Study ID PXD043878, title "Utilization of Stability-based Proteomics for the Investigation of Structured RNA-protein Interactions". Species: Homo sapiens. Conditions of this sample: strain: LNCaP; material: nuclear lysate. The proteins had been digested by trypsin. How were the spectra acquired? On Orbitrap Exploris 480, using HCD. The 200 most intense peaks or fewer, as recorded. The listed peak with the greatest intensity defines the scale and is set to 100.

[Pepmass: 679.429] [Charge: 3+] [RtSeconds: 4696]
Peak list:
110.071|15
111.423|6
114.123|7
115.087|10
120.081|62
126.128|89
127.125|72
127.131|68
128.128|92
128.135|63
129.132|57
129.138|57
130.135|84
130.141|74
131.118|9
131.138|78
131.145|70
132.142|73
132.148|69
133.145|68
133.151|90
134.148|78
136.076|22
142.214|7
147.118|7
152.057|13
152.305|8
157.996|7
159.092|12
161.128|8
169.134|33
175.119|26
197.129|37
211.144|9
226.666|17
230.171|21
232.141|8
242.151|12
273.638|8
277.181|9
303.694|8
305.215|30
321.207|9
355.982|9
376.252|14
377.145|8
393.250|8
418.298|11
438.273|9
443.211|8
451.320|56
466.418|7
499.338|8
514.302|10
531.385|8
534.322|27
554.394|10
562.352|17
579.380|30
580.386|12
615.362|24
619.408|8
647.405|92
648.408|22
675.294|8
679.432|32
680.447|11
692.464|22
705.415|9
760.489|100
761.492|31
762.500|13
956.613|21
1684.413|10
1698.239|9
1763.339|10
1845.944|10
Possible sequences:
1. (tmtpro)-AGTLLPVIQFLQK(tmtpro) - 0.99
Modified residues: a TMTpro tag on the N-terminus and a TMTpro tag on K13
Formula: C84[13C]14H164N18[15N]4O23
Calculated monoisotopic mass: 2035.2691 Da
Share of listed intensity explained: 82%
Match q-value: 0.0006
Organism: Homo sapiens
Precursor neutral mass: 2035.265 Da
Order taken from the database: G2-T3, P6-V7, I8-F10
What each peak is:
| m/z | ion |
|---|---|
| 760.489 | b5 |
| 647.405 | b4 |
| 128.128 | reporter |
| 133.151 | reporter |
| 126.128 | reporter |
| 130.135 | reporter |
| 134.148 | reporter |
| 131.138 | reporter |
| 130.141 | reporter |
| 132.142 | reporter |
| 127.125 | reporter |
| 131.145 | reporter |
| 132.148 | reporter |
| 127.131 | reporter |
| 133.145 | reporter |
| 128.135 | reporter |
| 120.081 | imm(F) |
| 129.138 | reporter |
| 129.132 | reporter |
| 451.320 | y1 |
| 197.129 | internal PV |
| 169.134 | internal PV-28 |
| 679.432 | precursor^3 |
| 761.492 | b5 iso1 |
| 579.380 | y2 |
| 305.215 | tag ion |
| 534.322 | b3 |
| 648.408 | b4 iso1 |
| 692.464 | y3 |
| 956.613 | b7 |
| 562.352 | y2-17 |
| 376.252 | b1 |
| 762.500 | b5 iso2 |
| 242.151 | internal IQ |
| 580.386 | y2 iso1 |
| 438.273 | internal PVIQ |
| 211.144 | internal LP |
| 619.408 | a4 |